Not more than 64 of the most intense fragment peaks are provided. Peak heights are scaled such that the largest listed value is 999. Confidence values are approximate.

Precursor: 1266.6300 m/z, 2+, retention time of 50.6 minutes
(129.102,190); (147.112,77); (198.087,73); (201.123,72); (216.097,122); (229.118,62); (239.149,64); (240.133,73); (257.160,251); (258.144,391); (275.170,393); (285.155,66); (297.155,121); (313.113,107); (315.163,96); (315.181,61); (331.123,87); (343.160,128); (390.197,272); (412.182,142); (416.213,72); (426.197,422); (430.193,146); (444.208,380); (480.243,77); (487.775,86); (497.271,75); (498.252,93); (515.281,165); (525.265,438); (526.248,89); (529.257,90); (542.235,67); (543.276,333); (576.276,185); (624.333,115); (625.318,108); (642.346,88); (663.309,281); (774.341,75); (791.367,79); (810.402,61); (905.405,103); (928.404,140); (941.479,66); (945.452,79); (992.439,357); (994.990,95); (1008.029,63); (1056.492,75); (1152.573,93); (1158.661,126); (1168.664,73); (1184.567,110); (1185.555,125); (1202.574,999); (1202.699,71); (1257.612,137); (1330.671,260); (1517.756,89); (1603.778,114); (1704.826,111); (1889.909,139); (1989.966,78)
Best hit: LDNTVVGQTSWKPISNQSWDQK with an M+1 precursor (prob. 90%)
Mods: none
Monoisotopic mass: 2530.2452 Da
Intensity explained: 81%
Cleavages seen: 17 of 21
Measured neutral mass: 2531.245 Da (M+1 peak)
Order not shown by the fragments: L1-D2, G7-Q8, S10-W11, P13-I14
Annotation:
129.10: y1-H2O+
147.11: y1+
198.09: int. NT-H2O
201.12: a2+
216.10: int. NT
229.12: b2+
257.16: y2-H2O+
258.14: y2-NH3+
275.17: y2+
285.16: int. VGQ
313.11: int. DNT-H2O
315.16: a3+
315.18: int. WK
331.12: int. DNT
343.16: b3+
390.20: y3+
416.21: a4+
426.20: b4-H2O+
430.19: int. DNTV
444.21: b4+
515.28: a5+
525.27: b5-H2O+
526.25: b5-NH3+
543.28: b5+
576.28: y4+
624.33: b6-H2O+
625.32: b6-NH3+
642.35: b6+
663.31: y5+
774.34: y6-NH3+
791.37: y6+
810.40: b8-NH3+
905.41: y7+
945.45: y16++
992.44: y8+
994.99: y17++
1185.56: y10-NH3+
1202.57: y10+
1257.61: precursor-NH3++
1330.67: y11+
1603.78: y13+
1704.83: y14+
1889.91: y16+

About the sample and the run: Source organism: Homo sapiens. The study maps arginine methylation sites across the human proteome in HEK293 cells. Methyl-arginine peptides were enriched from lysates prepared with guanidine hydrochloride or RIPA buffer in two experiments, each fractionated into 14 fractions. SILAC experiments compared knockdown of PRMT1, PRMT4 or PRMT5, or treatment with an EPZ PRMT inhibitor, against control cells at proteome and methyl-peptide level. Experimental condition: strain: HEK293; material: cells; extract: total proteome; method: SILAC labelling; fraction: 04. Digestion enzyme: trypsin. Fragment ions were generated by HCD.